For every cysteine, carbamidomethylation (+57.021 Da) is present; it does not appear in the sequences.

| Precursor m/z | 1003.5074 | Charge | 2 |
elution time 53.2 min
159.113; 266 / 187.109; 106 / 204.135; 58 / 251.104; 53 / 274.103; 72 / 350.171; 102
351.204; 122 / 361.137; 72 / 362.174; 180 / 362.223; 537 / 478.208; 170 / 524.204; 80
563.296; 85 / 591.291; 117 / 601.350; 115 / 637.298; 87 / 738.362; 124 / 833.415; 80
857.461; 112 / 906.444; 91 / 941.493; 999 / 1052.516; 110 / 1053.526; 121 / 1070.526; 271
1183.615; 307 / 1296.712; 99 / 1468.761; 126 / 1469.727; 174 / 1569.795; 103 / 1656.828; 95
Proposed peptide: SVYSTGDLLEPQDHIFGK [0.99]
Theoretical neutral mass: 2004.9793 Da | Precursor mass error: +10.5 ppm | Intensity explained: 72% | Cleavages seen: 11 of 17 | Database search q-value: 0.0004 | Protein's organism: Dictyostelium discoideum
Explained peaks: 159.113 a2, 187.109 b2, 204.135 y2, 251.104 internal YS, 274.103 internal TGD, 350.171 b3, 351.204 y3, 361.137 internal STGD, 478.208 internal PQDH, 591.291 internal PQDHI, 601.350 y5, 738.362 internal PQDHIF, 941.493 y8, 1052.516 y9-H2O, 1053.526 y9-H2O iso1, 1070.526 y9, 1183.615 y10, 1296.712 y11, 1468.761 y13, 1569.795 y14, 1656.828 y15

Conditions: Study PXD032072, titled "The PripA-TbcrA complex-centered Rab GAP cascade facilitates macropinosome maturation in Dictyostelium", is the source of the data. Species of origin: Dictyostelium discoideum. The study identifies the PripA-TbcrA complex acting as a Rab GAP cascade during macropinosome maturation in Dictyostelium. Proteins bound to PripA-GFP were pulled down with anti-GFP beads, separated by SDS-PAGE, and each lane was cut into three slices for LC-MS/MS. Digestion was done with trypsin. For these measurements the instrument was Q Exactive and fragmentation was done by HCD.